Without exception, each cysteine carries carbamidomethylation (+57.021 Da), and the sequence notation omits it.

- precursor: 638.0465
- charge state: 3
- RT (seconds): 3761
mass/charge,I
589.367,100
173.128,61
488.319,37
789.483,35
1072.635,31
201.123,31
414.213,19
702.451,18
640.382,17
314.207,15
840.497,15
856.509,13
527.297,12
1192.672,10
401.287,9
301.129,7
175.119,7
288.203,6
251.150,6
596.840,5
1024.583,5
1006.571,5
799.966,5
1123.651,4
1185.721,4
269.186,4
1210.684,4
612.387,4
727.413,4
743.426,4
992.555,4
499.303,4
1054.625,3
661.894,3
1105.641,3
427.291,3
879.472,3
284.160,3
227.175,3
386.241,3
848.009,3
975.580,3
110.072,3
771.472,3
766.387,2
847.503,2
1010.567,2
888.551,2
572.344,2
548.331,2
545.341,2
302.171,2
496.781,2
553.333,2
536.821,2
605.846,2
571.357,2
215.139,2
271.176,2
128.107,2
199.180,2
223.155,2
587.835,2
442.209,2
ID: SLLLYHLPSVSITSLLR
Confidence: 99%
PTMs: none | Molecular formula: C89H150N22O24 | Precursor error: -0.9 ppm | Explained intensity: 91% | Backbone bonds with an ion: 15 of 16 | Protein: Protein PAT1 homolog 1 (PATL1, Q86TB9) | Position in protein: 641-657 | Taxon: Homo sapiens | Neutral mass: 1911.118 Da | Residues the ladder does not order: S1-L2
Annotated peaks:
175.119: y1
288.203: y2
401.287: y3
488.319: y4
589.367: y5
702.451: y6
789.483: y7
888.551: y8
975.580: y9
1072.635: y10
536.821: y10++
1185.721: y11
661.894: y12++
743.426: y13++
799.966: y14++
856.509: y15++
201.123: b2
314.207: b3
427.291: b4
727.413: b6
840.497: b7
1024.583: b9
1123.651: b10
1210.684: b11
605.846: b11++
271.176: y2-NH3
571.357: y5-H2O
771.472: y7-H2O
386.241: y7-H2O++
1054.625: y10-H2O
847.503: y15-H2O++
572.344: b5-H2O
1006.571: b9-H2O
1105.641: b10-H2O
1192.672: b11-H2O
596.840: b11-H2O++
173.128: a2
199.180: internal-LL-CO
215.139: internal-IT
223.155: internal-HL-CO
227.175: internal-LL
251.150: internal-HL
284.160: internal-PSV
301.129: internal-YH
302.171: internal-SIT
414.213: internal-LYH
527.297: internal-LLYH
110.072: imm(H)
848.009: y15-H2O++ 13C

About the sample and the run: The sample was prepared from Homo sapiens. How were the ions fragmented? By HCD.